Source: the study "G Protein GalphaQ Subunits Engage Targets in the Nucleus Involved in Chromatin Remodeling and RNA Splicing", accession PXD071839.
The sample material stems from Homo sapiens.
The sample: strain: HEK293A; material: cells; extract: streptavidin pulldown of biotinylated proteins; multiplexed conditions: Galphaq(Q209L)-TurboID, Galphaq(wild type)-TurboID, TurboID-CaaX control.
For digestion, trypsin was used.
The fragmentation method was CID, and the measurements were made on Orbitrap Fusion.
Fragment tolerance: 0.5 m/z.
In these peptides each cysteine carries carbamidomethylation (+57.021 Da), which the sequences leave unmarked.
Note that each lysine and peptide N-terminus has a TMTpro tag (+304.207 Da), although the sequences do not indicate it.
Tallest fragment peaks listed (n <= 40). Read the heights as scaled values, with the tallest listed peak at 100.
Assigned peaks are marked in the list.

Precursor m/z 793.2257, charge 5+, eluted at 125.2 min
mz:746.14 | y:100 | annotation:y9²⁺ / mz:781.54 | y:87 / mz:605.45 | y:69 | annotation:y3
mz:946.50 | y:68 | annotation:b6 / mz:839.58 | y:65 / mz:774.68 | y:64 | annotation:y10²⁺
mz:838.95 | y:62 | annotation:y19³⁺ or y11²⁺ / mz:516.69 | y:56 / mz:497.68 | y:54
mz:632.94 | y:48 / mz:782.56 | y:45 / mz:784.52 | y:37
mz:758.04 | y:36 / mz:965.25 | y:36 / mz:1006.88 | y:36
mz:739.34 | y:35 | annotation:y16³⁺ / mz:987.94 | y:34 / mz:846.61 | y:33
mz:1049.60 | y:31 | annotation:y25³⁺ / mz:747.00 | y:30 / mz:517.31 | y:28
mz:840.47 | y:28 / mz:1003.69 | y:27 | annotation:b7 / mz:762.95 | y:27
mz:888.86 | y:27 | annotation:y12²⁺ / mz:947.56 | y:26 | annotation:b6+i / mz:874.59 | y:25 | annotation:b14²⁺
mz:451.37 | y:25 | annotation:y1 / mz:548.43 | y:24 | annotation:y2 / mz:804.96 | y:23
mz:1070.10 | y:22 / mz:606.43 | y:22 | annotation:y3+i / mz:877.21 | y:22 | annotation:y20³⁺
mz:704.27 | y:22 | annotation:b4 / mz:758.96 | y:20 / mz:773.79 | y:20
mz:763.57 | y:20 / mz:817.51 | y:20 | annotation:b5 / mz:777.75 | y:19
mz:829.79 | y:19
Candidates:
* GDINIEGPSM[+15.9949]NIEGPDLNVEGPEGGLKGPK | near certain
Bonds covered: 12 of 29
Order taken from the database: G1-N4, P8-M10, N11-G14, P15-N18, V19-E20, P22-K27